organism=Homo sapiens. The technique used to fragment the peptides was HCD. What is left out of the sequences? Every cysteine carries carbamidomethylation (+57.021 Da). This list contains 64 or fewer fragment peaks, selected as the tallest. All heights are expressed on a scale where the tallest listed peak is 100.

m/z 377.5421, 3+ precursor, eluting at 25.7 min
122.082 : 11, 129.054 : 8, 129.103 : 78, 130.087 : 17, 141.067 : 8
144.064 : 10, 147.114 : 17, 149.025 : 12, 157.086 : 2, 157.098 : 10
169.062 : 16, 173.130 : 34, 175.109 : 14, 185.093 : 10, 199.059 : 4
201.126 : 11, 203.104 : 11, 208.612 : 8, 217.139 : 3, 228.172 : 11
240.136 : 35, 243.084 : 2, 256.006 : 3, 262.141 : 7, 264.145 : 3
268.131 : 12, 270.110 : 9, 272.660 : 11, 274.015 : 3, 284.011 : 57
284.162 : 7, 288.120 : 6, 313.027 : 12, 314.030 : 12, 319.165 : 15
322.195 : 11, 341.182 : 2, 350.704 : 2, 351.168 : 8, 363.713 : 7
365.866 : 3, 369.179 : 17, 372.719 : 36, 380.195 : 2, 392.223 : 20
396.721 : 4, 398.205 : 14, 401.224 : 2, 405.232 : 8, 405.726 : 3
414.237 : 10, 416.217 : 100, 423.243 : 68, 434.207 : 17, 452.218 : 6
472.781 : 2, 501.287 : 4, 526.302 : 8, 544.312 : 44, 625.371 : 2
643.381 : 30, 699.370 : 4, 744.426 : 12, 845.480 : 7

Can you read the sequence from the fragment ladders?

In neutral form, the 3+ precursor at m/z 377.5421 has a mass of 1129.604 Da.

The y series is read from the C-terminus and starts from water plus a proton (19.018):
y1 147.114: +128.096 = K
y2 262.141: +115.027 = D
y3 319.165: +57.024 = G
y4 416.217: +97.052 = P
y5 544.312: +128.095 = K
y6 643.381: +99.069 = V
y7 744.426: +101.045 = T
y8 845.480: +101.054 = T
Step from the final y ion to the whole peptide (MH+): 285.13 = possibly E + R, or V + W (order not shown)

From these steps alone: (285.13 Da)TTVKPGDK.

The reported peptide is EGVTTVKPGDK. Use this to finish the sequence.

- EGV: calculated 285.132, observed 285.13
Peptide mass: 1129.598 Da (calculated).

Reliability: confident
Fragment matches:
129.103: y1-H2O
130.087: y1-NH3
147.114: y1
157.098: int(GV)
169.062: b2-H2O
173.130: int(VT-CO)
175.109: int(TT-CO)
185.093: int(TT-H2O)
201.126: int(VT)
203.104: int(TT)
208.612: y4²⁺
228.172: int(VK)
262.141: y2
264.145: y5-NH3²⁺
268.131: b3-H2O
270.110: int(PGD)
272.660: y5²⁺
319.165: y3
322.195: y6²⁺
363.713: y7-H2O²⁺
369.179: b4-H2O
372.719: y7²⁺
398.205: y4-H2O
414.237: y8-H2O²⁺
416.217: y4
423.243: y8²⁺
472.781: y9²⁺
501.287: y10²⁺
526.302: y5-H2O
544.312: y5
625.371: y6-H2O
643.381: y6
744.426: y7
845.480: y8